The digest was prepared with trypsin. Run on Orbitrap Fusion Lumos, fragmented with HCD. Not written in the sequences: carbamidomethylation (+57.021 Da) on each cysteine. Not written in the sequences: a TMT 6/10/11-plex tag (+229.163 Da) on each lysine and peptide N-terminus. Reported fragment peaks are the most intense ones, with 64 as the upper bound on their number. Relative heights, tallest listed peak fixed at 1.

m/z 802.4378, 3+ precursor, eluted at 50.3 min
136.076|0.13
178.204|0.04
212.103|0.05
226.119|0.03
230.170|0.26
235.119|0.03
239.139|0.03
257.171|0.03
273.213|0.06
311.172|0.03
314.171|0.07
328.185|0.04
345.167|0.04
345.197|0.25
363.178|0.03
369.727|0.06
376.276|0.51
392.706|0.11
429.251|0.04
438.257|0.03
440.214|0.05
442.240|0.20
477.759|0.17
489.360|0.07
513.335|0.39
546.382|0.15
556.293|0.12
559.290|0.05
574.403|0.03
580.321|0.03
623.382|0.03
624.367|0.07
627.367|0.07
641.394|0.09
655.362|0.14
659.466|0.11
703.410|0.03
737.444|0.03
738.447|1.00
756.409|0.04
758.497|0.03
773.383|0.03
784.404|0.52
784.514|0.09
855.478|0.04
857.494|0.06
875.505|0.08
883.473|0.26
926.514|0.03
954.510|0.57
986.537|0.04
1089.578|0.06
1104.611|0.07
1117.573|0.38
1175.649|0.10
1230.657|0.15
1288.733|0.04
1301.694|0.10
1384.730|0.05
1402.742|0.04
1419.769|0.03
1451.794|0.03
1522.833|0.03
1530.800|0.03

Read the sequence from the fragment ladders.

The precursor, m/z 802.4378 with charge state 3+, has neutral mass 2404.292 Da.

y series read C-terminus first; origin at water plus a proton (19.018):
y1 376.276: +357.258 = K(+229.16)
y2 513.335: +137.059 = H
y3 641.394: +128.059 = Q
y4 738.447: +97.053 = P
y5 875.505: +137.058 = H
y7 1104.611: +229.106 = a gap that could be Q + T
y8 1175.649: +71.038 = A
y9 1288.733: +113.084 = L/I
y10 1451.794: +163.061 = Y
y11 1522.833: +71.039 = A
Delta (MH+ - last y): 882.47 = an unresolved gap

Reading from the N-terminal end, the b series starts at a proton (1.007):
b1 345.197: +344.190 = D with the terminal +229.16
b3 556.293: +211.096 = a gap that could be N + P
b4 655.362: +99.069 = V
b5 784.404: +129.042 = E
b6 883.473: +99.069 = V
b7 954.510: +71.037 = A
b8 1117.573: +163.063 = Y
b9 1230.657: +113.084 = L/I
b10 1301.694: +71.037 = A
b11 1402.742: +101.048 = T
b12 1530.800: +128.058 = Q

So far the sequence reads D[211.096 Da]VEVAYLATQHPQHK, with masses in place of the unread parts. Any L could be I.

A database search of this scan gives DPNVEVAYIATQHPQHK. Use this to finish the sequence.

The gap of 211.096 is PN, calculated 211.096.
Calculated mass 2404.290 Da; observed 2404.292 Da.

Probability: 99%
Labelled peaks:
| m/z | ion |
|---|---|
| 136.076 | imm. Y |
| 212.103 | int. PN |
| 226.119 | int. PQ |
| 230.170 | cleaved tag |
| 235.119 | int. HP |
| 257.171 | y2++ |
| 311.172 | int. PNV |
| 328.185 | int. VEV |
| 345.197 | b1 |
| 363.178 | int. QHP |
| 369.727 | y4++ |
| 376.276 | y1 |
| 438.257 | y5++ |
| 440.214 | int. PNVE |
| 513.335 | y2 |
| 556.293 | b3 |
| 623.382 | y3-H2O |
| 624.367 | y3-NH3 |
| 627.367 | a4 |
| 641.394 | y3 |
| 655.362 | b4 |
| 738.447 | y4 |
| 756.409 | a5 |
| 784.404 | b5 |
| 855.478 | a6 |
| 875.505 | y5 |
| 883.473 | b6 |
| 926.514 | a7 |
| 954.510 | b7 |
| 986.537 | y6-NH3 |
| 1089.578 | a8 |
| 1104.611 | y7 |
| 1117.573 | b8 |
| 1175.649 | y8 |
| 1230.657 | b9 |
| 1288.733 | y9 |
| 1301.694 | b10 |
| 1384.730 | b11-H2O |
| 1402.742 | b11 |
| 1451.794 | y10 |
| 1522.833 | y11 |
| 1530.800 | b12 |